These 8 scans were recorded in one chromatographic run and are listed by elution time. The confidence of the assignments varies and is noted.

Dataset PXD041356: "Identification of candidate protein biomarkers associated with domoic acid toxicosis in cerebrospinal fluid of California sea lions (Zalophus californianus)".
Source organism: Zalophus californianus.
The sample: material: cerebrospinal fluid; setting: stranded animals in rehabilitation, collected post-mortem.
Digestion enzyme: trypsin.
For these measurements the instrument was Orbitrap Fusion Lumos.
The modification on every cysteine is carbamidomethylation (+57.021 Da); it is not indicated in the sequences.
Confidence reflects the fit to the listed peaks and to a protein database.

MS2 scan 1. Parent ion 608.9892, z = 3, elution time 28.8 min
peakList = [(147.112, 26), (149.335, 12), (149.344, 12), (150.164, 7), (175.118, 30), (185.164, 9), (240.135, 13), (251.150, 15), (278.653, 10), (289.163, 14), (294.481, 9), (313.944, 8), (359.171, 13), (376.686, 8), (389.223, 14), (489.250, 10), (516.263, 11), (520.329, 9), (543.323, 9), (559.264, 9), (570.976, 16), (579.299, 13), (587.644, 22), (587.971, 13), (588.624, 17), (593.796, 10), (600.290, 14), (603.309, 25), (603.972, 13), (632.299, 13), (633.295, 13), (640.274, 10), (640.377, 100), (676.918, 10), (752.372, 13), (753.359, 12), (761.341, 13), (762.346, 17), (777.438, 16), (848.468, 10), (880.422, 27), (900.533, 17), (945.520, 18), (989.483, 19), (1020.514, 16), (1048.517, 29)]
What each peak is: 640.38 y6 | 175.12 y1 | 1048.52 b10 | 880.42 b8 | 603.31 parent-NH3+++ | 945.52 y9 | 1020.51 a10 | 777.44 y7 | 389.22 y7++ | 359.17 b3 | 633.30 b12-NH3++ | 752.37 b7 | 848.47 y8 | 489.25 b9++ | 543.32 y5 | 376.69 b7++
Candidates, best first:
1. DSRPPAQQPAHPSAPLR | almost certain, 99%

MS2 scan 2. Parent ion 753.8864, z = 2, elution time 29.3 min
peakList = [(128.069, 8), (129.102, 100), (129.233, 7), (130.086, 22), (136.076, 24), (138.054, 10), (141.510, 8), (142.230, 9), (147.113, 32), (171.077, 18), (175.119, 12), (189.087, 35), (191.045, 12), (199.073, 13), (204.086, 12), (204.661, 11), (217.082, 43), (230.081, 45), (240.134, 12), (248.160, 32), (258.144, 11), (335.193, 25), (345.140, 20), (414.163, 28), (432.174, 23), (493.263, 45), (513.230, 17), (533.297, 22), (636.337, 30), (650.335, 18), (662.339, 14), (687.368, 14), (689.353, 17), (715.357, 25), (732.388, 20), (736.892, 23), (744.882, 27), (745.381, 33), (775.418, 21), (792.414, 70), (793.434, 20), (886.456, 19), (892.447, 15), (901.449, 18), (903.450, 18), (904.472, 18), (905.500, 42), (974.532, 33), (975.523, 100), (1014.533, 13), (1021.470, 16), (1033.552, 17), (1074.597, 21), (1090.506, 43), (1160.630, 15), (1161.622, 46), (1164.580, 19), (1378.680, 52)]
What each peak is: 129.10 y1-H2O | 792.41 y8 | 1378.68 y13 | 493.26 y5 | 905.50 y9 | 745.38 parent-NH3++ | 248.16 y2 | 147.11 y1 | 744.88 parent-H2O++ | 715.36 b6 | 130.09 y1-NH3 | 1033.55 y10 | 687.37 a6 | 240.13 int ISG-H2O | 258.14 int ISG
Candidates, best first:
1. KSEEQIGEISGTTK | almost certain, 98%

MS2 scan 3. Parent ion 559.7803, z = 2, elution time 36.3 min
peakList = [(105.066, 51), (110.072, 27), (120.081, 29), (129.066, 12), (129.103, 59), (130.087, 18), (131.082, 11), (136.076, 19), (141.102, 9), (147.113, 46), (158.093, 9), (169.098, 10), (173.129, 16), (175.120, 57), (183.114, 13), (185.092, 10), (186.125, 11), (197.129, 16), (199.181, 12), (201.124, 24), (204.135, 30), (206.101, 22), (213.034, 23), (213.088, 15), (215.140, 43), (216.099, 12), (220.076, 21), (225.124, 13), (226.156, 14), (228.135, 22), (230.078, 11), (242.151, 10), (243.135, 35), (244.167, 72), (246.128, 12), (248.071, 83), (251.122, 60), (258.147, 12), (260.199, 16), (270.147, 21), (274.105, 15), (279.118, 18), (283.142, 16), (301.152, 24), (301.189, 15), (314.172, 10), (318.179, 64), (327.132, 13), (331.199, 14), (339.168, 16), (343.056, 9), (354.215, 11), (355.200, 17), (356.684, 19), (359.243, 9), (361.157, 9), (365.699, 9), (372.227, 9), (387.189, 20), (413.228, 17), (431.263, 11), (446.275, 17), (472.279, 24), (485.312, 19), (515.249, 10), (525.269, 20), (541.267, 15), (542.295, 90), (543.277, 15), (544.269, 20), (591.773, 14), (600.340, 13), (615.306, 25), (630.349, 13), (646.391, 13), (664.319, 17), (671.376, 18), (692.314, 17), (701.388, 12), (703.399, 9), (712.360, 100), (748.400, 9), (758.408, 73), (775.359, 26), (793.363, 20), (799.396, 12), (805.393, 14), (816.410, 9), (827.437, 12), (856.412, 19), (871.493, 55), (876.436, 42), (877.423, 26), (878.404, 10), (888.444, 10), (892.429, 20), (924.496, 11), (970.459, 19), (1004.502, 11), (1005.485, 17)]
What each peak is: 248.07 b2 | 758.41 y7 | 244.17 y2 | 129.10 y1-H2O | 871.49 y8 | 147.11 y1 | 220.08 a2 | 387.19 int LSAD | 485.31 y4 | 130.09 y1-NH3 | 671.38 y6 | 355.20 y3-NH3 | 274.11 int SAD | 226.16 y2-H2O | 600.34 y5 | 354.22 y3-H2O | 372.23 y3 | 361.16 b3
Candidates, best first:
1. SCLSADIQPK | almost certain, 99%

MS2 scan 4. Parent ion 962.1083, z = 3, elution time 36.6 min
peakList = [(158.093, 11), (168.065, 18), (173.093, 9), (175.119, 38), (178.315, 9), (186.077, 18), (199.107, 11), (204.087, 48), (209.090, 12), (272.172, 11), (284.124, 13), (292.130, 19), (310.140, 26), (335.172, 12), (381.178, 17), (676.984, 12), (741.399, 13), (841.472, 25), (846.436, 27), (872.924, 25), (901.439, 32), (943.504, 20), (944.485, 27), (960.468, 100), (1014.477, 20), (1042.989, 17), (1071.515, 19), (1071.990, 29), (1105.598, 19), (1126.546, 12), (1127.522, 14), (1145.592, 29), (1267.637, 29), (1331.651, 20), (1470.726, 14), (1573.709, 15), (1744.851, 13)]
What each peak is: 960.47 y8 | 175.12 y1 | 901.44 y18++ | 1145.59 y10 | 310.14 b3-H2O | 872.92 y17++ | 1331.65 y12 | 1014.48 y20++ | 1071.52 y22++ | 381.18 b4-H2O | 1042.99 y21++ | 1573.71 y15-NH3 | 1744.85 y17 | 284.12 int GPE | 1126.55 y23-H2O++ | 209.09 b2-H2O | 199.11 a2 | 158.09 y1-NH3 | 173.09 int TA
Candidates, best first:
1. EPTASEQGGPEGPGSTAGEGKPTLSEEER | highly likely, 90%

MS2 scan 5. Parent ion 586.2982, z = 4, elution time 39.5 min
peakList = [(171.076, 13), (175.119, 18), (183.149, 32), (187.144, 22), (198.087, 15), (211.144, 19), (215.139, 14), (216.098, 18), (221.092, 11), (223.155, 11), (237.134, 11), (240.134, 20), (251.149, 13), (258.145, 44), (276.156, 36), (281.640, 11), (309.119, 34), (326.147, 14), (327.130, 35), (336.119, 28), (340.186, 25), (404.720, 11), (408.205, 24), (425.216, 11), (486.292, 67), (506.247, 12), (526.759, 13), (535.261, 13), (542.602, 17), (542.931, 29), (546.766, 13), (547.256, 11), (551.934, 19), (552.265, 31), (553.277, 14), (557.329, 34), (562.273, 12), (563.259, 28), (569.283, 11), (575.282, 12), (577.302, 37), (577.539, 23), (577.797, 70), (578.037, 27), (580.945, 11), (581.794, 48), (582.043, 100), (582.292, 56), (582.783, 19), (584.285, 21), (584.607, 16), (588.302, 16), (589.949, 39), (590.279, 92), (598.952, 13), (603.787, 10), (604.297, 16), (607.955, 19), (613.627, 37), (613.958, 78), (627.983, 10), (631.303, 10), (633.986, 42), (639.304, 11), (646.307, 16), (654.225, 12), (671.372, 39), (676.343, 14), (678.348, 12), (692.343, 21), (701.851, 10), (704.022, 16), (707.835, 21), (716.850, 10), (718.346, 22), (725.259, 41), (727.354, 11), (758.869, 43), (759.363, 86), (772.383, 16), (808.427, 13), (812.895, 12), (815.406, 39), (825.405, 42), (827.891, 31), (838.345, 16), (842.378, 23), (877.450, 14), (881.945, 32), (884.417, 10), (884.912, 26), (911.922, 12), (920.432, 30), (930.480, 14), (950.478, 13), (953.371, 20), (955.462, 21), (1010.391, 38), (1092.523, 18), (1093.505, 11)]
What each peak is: 582.04 parent-NH3++++ | 759.36 b13-NH3++ | 486.29 y4 | 582.29 parent-NH3++++ M+1 | 581.79 parent-H2O++++ | 258.15 y2-H2O | 758.87 b13-H2O++ | 825.41 y14++ | 633.99 y16+++ | 671.37 y6 | 276.16 y2 | 327.13 b3-NH3 | 557.33 y5 | 881.95 y15++ | 827.89 b14-NH3++ | 920.43 b16-NH3++ | 563.26 b5-NH3 | 884.91 b15-NH3++ | 340.19 int PIE | 216.10 b2 | 588.30 y15+++ | 198.09 b2-H2O | 676.34 b6-NH3 | 326.15 b3-H2O | 553.28 b9-NH3++ | 808.43 y7 | 950.48 y16++ | 526.76 y9++ | 562.27 y10++ | 281.64 b5-H2O++ | 425.22 b4-H2O | 404.72 y7++ | 884.42 b15-H2O++ | 701.85 b12-NH3++
Candidates, best first:
1. QSQVHLSWRPAEDHNAPIEK | almost certain, 99%

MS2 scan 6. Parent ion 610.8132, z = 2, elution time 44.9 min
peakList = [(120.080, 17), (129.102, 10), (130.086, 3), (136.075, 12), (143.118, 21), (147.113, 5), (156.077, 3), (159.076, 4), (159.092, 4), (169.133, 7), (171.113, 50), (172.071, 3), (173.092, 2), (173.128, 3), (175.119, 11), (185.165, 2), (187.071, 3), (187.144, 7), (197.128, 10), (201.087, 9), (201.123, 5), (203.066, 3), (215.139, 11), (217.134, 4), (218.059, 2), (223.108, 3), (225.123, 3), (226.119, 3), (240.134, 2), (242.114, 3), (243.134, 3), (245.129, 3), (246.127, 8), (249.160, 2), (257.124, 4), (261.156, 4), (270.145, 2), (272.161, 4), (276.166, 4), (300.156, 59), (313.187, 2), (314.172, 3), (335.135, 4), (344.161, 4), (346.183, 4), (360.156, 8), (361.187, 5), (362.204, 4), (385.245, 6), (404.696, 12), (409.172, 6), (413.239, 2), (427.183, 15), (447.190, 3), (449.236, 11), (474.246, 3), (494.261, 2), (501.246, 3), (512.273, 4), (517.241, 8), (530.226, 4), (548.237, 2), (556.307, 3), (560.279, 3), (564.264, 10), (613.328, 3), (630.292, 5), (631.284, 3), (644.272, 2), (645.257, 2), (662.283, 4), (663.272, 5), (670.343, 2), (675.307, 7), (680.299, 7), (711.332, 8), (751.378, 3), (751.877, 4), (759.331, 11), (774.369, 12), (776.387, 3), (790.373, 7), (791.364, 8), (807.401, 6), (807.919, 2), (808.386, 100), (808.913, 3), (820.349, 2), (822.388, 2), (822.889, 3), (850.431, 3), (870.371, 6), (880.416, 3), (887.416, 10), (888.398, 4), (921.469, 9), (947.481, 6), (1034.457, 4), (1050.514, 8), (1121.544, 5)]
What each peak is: 808.39 y6 | 300.16 b3 | 171.11 b2 | 143.12 a2 | 404.70 y6++ | 449.24 b8-H2O++ | 215.14 int IE-CO | 175.12 y1 | 921.47 y7 | 517.24 y8-NH3++ | 1050.51 y8 | 791.36 y6-NH3 | 790.37 y6-H2O | 385.25 a4 | 272.16 a3 | 225.12 int IE-H2O | 243.13 int IE | 413.24 b4
Candidates, best first:
1. GIEIVCKDMR | more likely than not, 80%

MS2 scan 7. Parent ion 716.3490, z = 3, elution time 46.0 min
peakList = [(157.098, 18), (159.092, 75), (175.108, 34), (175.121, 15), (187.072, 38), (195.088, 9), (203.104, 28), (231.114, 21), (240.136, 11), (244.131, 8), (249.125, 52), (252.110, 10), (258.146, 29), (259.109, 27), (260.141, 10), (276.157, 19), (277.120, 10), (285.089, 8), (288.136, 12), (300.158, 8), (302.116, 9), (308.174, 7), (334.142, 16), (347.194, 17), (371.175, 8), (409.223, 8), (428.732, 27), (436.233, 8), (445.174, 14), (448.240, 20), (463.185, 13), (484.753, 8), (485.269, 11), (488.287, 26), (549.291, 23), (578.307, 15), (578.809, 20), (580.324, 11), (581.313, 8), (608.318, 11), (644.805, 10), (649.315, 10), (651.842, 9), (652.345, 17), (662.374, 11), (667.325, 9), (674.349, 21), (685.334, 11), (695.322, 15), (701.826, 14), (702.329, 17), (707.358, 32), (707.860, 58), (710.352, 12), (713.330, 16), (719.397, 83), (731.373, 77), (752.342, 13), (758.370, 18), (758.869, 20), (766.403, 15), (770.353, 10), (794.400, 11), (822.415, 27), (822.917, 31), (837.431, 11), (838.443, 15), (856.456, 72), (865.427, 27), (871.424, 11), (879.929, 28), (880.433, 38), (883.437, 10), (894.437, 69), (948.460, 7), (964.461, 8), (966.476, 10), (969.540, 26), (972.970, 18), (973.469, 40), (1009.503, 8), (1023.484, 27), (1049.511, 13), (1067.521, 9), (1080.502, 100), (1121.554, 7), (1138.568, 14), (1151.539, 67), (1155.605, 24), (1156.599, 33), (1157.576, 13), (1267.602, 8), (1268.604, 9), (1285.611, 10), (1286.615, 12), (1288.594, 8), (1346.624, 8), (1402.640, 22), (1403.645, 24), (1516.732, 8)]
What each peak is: 1080.50 y10 | 731.37 y7 | 159.09 imm(W) | 894.44 y8 | 1151.54 y11 | 973.47 y18++ M+1 | 880.43 y17++ M+1 | 175.11 a2 | 822.92 y16++ M+1 | 203.10 b2 | 879.93 y17++ | 1023.48 y9 | 822.42 y16++ | 488.29 y4 | 1403.65 y14 M+1 | 1402.64 y14 | 674.35 y6 | 758.87 y15++ M+1 | 758.37 y15++ | 972.97 y18++ | 702.33 y14++ M+1 | 175.12 y1 | 701.83 y14++ | 1049.51 b10-H2O | 710.35 parent-H2O+++ | 871.42 y17-NH3++ | 252.11 int GGH | 644.81 y12++ | 964.46 y18-NH3++ | 371.18 b3-H2O | 1288.59 y12
Candidates, best first:
1. TTWDKLGGHAGEYGGEALER | almost certain, 99%

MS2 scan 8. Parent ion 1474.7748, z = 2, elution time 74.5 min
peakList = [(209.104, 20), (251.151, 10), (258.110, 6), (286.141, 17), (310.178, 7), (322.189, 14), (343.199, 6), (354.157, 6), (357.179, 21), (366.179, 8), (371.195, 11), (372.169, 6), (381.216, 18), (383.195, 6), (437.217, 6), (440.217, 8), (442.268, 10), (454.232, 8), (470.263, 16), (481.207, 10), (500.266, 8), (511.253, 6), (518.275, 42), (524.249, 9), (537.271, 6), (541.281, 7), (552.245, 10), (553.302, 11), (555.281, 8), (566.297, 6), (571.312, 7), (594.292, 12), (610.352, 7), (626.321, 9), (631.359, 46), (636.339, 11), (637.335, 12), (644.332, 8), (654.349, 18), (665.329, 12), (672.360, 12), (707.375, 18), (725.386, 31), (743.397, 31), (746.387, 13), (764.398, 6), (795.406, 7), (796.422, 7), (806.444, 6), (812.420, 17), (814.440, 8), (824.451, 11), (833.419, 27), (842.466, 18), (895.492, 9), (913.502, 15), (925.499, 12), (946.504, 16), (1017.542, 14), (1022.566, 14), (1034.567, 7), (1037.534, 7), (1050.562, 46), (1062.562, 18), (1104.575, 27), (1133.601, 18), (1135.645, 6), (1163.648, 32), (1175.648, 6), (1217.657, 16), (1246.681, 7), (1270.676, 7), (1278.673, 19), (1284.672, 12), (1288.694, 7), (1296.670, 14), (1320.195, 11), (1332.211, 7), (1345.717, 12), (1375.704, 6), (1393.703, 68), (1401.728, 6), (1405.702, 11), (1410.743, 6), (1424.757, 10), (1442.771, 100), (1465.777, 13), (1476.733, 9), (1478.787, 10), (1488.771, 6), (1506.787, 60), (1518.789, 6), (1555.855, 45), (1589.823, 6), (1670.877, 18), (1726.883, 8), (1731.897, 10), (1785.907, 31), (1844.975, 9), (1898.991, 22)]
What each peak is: 1442.77 y14 | 1393.70 b14 | 1506.79 b15 | 1050.56 b11 | 631.36 y5 | 1555.86 y15 | 518.28 y4 | 1163.65 b12 | 725.39 b8-H2O | 743.40 b8 | 1785.91 y17 | 1104.58 y10 | 833.42 y7 | 1898.99 y18 | 357.18 b4 | 209.10 int AH | 1278.67 b13 | 654.35 b7-H2O | 381.22 y3 | 842.47 b9 | 1670.88 y16 | 286.14 b3 | 946.50 y8 | 1217.66 y11 | 470.26 b5 | 913.50 b10 | 1022.57 a11 | 1017.54 y9 | 322.19 int AHI | 746.39 y6 | 1465.78 parent-H2O++ | 1345.72 y13 | 1284.67 b26++ | 672.36 b7 | 371.20 int ADAL | 824.45 b9-H2O | 1320.20 b27++ | 553.30 b6-H2O | 1424.76 y14-H2O | 251.15 int HI | 442.27 a5 | 1478.79 a15 | 1731.90 b18 | 481.21 int HIDD | 1844.98 b19 | 895.49 b10-H2O | 366.18 int HID | 500.27 y4-H2O | 1332.21 y26++ | 310.18 y2 | 571.31 b6 | 1288.69 y12 | 1270.68 y12-H2O | 1401.73 b28++ | 372.17 int HAY | 437.22 int AHID | 258.11 int ADA | 1135.65 a12 | 383.20 int DLPG | 343.20 int TAVA | 1375.70 b14-H2O | 1488.77 b15-H2O
Candidates, best first:
1. VADALTTAVAHIDDLPGALSALSDLHAYK | almost certain, 99%